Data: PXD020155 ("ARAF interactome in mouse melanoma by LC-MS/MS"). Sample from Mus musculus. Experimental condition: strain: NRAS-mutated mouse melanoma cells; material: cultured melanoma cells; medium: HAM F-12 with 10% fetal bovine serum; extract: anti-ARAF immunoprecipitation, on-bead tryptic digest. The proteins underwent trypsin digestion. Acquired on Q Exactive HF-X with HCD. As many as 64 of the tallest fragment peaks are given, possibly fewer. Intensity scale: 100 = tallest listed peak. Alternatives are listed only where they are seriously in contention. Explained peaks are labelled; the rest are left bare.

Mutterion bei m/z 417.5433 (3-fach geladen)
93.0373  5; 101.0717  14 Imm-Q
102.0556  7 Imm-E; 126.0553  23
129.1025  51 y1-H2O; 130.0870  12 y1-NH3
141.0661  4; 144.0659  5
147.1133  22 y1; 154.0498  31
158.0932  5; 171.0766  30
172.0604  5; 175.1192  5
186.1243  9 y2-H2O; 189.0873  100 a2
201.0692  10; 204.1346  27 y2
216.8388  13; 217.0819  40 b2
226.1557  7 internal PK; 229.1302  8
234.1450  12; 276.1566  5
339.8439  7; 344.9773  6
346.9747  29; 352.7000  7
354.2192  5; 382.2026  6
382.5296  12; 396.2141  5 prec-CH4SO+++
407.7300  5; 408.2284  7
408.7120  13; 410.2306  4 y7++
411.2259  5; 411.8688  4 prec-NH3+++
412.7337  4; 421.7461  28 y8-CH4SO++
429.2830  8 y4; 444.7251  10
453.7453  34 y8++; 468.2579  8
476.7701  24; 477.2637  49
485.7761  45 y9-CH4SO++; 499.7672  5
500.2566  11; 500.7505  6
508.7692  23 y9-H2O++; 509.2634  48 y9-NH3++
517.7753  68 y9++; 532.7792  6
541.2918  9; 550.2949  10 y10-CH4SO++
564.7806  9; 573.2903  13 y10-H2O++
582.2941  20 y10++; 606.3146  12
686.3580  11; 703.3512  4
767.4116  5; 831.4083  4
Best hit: SEQSSRM[Oxidation]PKGK [secure]
PTMs: oxidation on M7 | Elemental formula: C49H87N17O19S | Calculated monoisotopic mass: 1249.6085 Da | Share of listed intensity explained: 58% | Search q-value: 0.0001 | Species: Mus musculus | Neutral mass: 1249.608 Da